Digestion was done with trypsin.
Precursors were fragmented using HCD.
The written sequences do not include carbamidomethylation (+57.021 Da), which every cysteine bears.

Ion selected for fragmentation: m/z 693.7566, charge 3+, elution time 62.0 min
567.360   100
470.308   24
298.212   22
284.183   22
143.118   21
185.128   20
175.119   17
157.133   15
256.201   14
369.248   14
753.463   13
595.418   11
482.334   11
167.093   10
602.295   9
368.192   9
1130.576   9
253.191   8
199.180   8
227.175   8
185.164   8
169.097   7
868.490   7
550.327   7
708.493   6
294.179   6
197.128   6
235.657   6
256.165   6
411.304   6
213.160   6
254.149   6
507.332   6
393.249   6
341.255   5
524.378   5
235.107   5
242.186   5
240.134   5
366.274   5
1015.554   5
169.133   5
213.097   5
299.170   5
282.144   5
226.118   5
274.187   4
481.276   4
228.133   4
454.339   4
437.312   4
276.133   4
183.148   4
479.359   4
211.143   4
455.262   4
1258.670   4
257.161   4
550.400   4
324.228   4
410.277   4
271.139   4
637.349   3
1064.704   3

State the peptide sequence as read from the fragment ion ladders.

Charge 3+ and m/z 693.7566 put the neutral mass of the precursor at 2078.248 Da.

y series (read from the C-terminus; start 19.018, water plus a proton):
y1 175.119: +156.101 = R
y2 274.187: +99.068 = V
y4 470.308: +196.121 = a gap that may be P + V (this step gives no order)
y5 567.360: +97.052 = P
y7 753.463: +186.103 = a gap that may be S + V (this step gives no order)
y8 868.490: +115.027 = D
y9 1015.554: +147.064 = F
y10 1130.576: +115.022 = D
y11 1258.670: +128.094 = K
End of the y ladder to MH+: 820.59 = an open gap

b series, read from the N-terminus, starting from a proton (1.007):
b2 185.128: +184.121 = a gap that may be A + L/I (this step gives no order)
b3 298.212: +113.084 = L/I
b4 369.248: +71.036 = A
b5 482.334: +113.086 = L/I
b6 595.418: +113.084 = L/I
b7 708.493: +113.075 = L/I
b(n) 1064.704: +356.211 = an open gap

From b 708.493, y 1258.670 and the neutral mass: 113.10 = L/I

Combined: [184.121]LALLLLKDFD[186.103]P[196.121]VR. These steps give only the mass of each gap. L is written for L/I.

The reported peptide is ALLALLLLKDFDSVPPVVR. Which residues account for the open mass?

184.121 = AL (calculated 184.121)
186.103 = SV (calculated 186.100)
196.121 = PV (calculated 196.121)
The peptide's calculated mass is 2078.250 Da.

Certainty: confident
Peaks accounted for: a(2) (157.133), internal VP-CO (169.133), y(1) (175.119), b(2) (185.128), internal VP (197.128), internal LL-CO (199.180), internal LL (227.175), y(4)++ (235.657), internal LK (242.186), y(2)-NH3 (257.161), y(2) (274.187), y(5)++ (284.183), internal VPP (294.179), b(3) (298.212), a(4) (341.255), b(4) (369.248), internal VPPV (393.249), a(5) (454.339), y(4) (470.308), b(5) (482.334), y(5)-NH3 (550.327), y(5) (567.360), b(6) (595.418), b(7) (708.493), y(7) (753.463), y(8) (868.490), y(9) (1015.554), b(10) (1064.704), y(10) (1130.576), y(11) (1258.670)